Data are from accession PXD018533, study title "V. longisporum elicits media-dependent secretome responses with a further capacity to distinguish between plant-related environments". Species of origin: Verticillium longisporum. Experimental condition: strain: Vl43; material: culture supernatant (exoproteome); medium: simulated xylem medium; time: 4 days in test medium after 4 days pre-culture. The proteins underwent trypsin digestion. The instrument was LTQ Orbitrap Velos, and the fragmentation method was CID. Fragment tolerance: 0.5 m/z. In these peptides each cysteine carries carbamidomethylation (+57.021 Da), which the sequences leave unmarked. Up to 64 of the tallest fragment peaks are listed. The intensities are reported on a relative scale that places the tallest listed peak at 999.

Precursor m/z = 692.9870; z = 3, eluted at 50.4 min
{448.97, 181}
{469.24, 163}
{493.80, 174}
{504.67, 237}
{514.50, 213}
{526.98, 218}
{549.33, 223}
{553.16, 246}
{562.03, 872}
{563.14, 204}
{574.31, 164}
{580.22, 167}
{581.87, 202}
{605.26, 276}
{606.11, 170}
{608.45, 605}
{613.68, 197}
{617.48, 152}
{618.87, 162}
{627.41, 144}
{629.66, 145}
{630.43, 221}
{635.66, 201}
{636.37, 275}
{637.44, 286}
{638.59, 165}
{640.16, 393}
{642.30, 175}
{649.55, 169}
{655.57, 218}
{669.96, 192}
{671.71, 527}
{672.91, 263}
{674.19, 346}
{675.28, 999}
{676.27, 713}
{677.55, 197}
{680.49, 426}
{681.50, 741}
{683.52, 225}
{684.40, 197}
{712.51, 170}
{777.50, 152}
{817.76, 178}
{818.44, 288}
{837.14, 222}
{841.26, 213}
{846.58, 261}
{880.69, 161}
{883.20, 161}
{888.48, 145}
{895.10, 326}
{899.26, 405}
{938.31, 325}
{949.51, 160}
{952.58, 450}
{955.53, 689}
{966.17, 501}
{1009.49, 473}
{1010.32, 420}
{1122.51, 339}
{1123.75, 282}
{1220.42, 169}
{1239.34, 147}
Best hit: RDELFNAYLNFGNNM[Oxidation]DK
Confidence in the match: high
Competing matches: -
PTMs: oxidation on M15
Chemical formula: C90H133N25O30S
Mass error: +1.0 ppm
Matched intensity: 20%
Cleavages seen: 7 of 16
Precursor neutral mass: 2075.939 Da
Stretches of unproven order: R1-L4, F5-A7, F11-G12, N13-D16
Matched peaks:
- 637.44: y5
- 955.53: y8
- 514.50: b4
- 846.58: b7
- 1009.49: b8
- 1122.51: b9
- 562.03: b9 2+
- 618.87: b10 2+
- 966.17: b16 2+